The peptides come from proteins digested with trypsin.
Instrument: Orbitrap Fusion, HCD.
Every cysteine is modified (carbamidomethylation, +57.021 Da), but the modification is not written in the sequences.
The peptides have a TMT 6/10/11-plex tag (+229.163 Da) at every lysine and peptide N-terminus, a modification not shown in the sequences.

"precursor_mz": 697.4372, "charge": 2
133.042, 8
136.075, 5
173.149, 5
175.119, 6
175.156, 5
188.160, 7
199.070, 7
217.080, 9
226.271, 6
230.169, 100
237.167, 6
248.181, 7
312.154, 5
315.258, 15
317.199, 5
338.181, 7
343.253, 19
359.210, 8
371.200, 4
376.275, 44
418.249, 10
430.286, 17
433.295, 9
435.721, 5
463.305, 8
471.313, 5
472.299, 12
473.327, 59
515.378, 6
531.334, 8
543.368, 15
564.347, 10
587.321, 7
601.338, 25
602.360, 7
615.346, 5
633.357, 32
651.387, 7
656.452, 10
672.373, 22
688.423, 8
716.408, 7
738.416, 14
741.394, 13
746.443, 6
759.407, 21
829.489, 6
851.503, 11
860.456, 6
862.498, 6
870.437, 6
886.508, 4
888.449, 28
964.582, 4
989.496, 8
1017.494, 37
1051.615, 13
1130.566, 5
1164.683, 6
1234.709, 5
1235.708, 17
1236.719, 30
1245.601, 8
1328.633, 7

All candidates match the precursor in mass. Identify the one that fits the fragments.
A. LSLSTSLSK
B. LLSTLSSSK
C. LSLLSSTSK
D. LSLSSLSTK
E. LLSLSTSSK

Answer: C
Matched b and y ions stand at 8 for A, 6 for B, 11 for C, 8 for D and 9 for E.

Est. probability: 0.99
Peak assignments:
mz,ion
230.169,whole tag
315.258,a1
343.253,b1
376.275,y1
430.286,b2
463.305,y2
515.378,a3
543.368,b3
651.387,y4
656.452,b4
688.423,precursor-H2O^2
738.416,y5
851.503,y6
964.582,y7
1051.615,y8